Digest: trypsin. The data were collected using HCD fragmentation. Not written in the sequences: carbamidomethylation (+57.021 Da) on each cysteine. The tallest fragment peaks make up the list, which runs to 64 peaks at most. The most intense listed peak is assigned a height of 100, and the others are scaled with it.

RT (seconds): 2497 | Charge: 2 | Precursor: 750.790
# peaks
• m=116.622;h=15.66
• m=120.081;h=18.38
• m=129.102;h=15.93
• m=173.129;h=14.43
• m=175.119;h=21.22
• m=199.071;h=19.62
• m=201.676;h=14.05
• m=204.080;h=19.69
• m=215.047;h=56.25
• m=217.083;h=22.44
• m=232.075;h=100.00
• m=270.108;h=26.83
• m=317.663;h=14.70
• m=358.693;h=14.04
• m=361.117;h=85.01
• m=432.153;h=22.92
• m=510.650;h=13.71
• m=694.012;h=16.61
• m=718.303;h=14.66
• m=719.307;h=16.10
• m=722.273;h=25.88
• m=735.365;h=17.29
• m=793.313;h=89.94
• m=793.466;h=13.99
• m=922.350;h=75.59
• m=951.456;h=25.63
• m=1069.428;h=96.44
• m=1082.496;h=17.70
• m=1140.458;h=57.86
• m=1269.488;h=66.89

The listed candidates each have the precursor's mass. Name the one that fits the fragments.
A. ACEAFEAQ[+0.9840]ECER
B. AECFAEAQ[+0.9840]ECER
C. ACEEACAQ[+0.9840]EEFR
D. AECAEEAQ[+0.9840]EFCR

Choice A, ACEAFEAQ[+0.9840]ECER. Matched ions (b and y): 10 for A, 6 for B, 5 for C and 5 for D.

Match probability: 0.99
Ions assigned: immonium F = 120.081, y1 = 175.119, a2 = 204.080, b2 = 232.075, b3 = 361.117, b4 = 432.153, y5 = 722.273, y6 = 793.313, y7 = 922.350, y8 = 1069.428, y9 = 1140.458, y10 = 1269.488